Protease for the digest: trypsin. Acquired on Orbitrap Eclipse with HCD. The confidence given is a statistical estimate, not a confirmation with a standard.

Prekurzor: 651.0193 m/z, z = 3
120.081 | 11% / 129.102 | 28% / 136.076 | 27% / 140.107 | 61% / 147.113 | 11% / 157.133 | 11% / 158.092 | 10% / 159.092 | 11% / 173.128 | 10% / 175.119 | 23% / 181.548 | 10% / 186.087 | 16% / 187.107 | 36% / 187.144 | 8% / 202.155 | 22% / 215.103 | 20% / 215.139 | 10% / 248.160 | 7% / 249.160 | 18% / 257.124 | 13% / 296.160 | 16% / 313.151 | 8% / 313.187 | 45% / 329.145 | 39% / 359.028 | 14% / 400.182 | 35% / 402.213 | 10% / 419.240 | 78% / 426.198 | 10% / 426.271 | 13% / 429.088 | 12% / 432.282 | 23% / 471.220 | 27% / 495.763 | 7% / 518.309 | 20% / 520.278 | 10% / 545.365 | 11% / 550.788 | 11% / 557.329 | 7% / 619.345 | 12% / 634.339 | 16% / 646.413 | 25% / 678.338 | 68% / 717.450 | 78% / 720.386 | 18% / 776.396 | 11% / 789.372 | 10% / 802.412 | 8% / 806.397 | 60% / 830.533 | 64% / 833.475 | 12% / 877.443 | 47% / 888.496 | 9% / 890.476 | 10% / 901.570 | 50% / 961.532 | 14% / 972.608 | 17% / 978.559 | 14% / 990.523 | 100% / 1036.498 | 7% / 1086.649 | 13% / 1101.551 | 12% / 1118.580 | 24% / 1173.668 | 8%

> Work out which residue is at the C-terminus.
Arginine, symbol R.

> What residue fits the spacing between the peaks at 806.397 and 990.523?
They sit 184.126 apart, and that matches lysine (K) with propionylation (residue mass 184.121).

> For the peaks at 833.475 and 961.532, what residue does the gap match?
Taking the difference yields 128.057, in agreement with glutamine (Q), residue mass 128.059.

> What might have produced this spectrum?
YLKDVTLQK[Propionyl]QC[Carbamidomethyl]VPFR (confidence 0.90)

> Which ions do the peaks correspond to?
120.081: Imm-F
136.076: Imm-Y
158.092: y1-NH3
175.119: y1
249.160: a2
402.213: y3-NH3
419.240: y3
426.271: internal-LQK[Propionyl]
495.763: y7^2+
518.309: y4
520.278: b4
619.345: b5
678.338: y5
720.386: b6
789.372: y6-NH3
806.397: y6
833.475: b7
961.532: b8
990.523: y7
1101.551: y8-NH3
1118.580: y8